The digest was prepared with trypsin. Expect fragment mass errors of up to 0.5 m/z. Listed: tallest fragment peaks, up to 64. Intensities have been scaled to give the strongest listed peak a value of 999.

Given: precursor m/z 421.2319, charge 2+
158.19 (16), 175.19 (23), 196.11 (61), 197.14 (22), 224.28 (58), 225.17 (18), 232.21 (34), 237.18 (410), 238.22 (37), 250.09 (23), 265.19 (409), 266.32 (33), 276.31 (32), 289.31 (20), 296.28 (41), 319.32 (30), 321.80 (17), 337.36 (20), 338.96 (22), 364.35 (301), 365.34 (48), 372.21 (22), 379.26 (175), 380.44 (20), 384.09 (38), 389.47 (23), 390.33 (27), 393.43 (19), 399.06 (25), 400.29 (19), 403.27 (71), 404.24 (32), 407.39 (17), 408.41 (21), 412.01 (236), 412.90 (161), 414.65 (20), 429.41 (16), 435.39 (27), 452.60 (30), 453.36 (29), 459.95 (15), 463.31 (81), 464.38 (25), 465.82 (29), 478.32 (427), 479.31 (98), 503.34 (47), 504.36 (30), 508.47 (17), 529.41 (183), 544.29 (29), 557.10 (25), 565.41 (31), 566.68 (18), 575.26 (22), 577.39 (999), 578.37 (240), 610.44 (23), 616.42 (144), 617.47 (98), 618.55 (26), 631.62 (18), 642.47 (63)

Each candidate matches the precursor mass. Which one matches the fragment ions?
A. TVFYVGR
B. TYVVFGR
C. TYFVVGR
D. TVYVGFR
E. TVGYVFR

Answer: B
Number of matched b and y ions: 3 for A, 10 for B, 7 for C, 6 for D and 2 for E.

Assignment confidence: 95%
Annotated peaks: 175.19 -> y1, 232.21 -> y2, 237.18 -> a2, 265.19 -> b2, 364.35 -> b3, 365.34 -> b3+i, 379.26 -> y3, 380.44 -> y3+i, 463.31 -> b4, 464.38 -> b4+i, 478.32 -> y4, 479.31 -> y4+i, 577.39 -> y5, 578.37 -> y5+i, 610.44 -> b5